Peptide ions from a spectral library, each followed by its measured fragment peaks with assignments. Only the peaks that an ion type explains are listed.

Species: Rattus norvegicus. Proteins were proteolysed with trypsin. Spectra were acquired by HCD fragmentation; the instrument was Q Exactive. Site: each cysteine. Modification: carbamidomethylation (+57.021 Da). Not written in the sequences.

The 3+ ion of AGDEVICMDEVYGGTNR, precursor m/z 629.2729
895.421 (98) y8, 766.387 (169) y7, 667.314 (880) y6, 585.285 (88) b6, 536.148 (131) internal CMDE, 504.251 (1000) y5, 472.205 (224) b5, 447.230 (188) y4,
407.106 (125) internal CMD, 373.134 (94) b4, 245.077 (131) internal DE, 244.093 (127) b3, 175.119 (234) y1
Probability correct: 99%

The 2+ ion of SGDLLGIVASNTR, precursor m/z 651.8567
930.540 (331) y9, 817.452 (1000) y8, 760.437 (159) y7, 647.346 (499) y6, 548.280 (253) y5, 543.275 (59) b6, 525.272 (64) b6-H2O, 486.256 (71) b5,
477.243 (87) y4, 458.262 (92) a5, 373.172 (253) b4, 345.175 (167) a4, 260.088 (744) b3, 229.118 (84) internal DL, 227.176 (68) internal LL, 201.124 (130) internal DL-CO,
199.181 (79) internal LL-CO, 175.118 (144) y1, 171.114 (60) internal LG, 159.077 (55) internal AS, 145.061 (52) b2, 143.118 (79) internal LG-CO
Probability correct: 99%

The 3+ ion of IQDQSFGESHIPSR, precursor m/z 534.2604
1116.542 (160) y10, 882.445 (318) y8, 825.417 (207) y7, 696.379 (230) y6, 472.288 (187) y4, 359.204 (1000) y3, 242.150 (196) b2, 225.123 (127) b2-NH3,
175.120 (520) y1
Probability correct: 99%

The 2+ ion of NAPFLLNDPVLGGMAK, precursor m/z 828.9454
1227.678 (292) y12, 1114.592 (507) y11, 1001.496 (1000) y10, 772.441 (673) y8, 736.398 (144) y14 2+, 576.319 (217) y6, 463.233 (222) y5, 358.214 (425) internal PFL,
283.142 (243) b3, 201.124 (179) y2-NH3, 158.092 (178) a2, 147.113 (231) y1
Probability correct: 99%

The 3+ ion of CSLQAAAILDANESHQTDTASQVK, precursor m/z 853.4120
1743.771 (232) y16, 1630.694 (204) y15, 1444.630 (208) y13, 1201.567 (351) y11, 1114.526 (207) b11, 1035.493 (201) y20 2+, 999.988 (224) y19 2+, 977.483 (190) y9,
964.460 (152) y18 2+, 928.950 (156) y17 2+, 872.403 (234) y16 2+, 849.419 (233) y8, 702.318 (140) b7, 633.348 (278) y6, 560.245 (164) b5, 532.312 (138) y5,
489.208 (301) b4, 461.267 (210) y4, 361.152 (608) b3, 343.143 (1000) b3-H2O, 329.180 (134) internal SLQ, 327.201 (195) internal AAAI, 313.185 (190) internal LQA, 248.070 (713) b2,
246.180 (188) y2, 242.149 (226) internal LQ, 230.058 (274) b2-H2O, 220.075 (419) a2, 214.117 (193) internal AAA, 147.112 (242) y1
Probability correct: 99%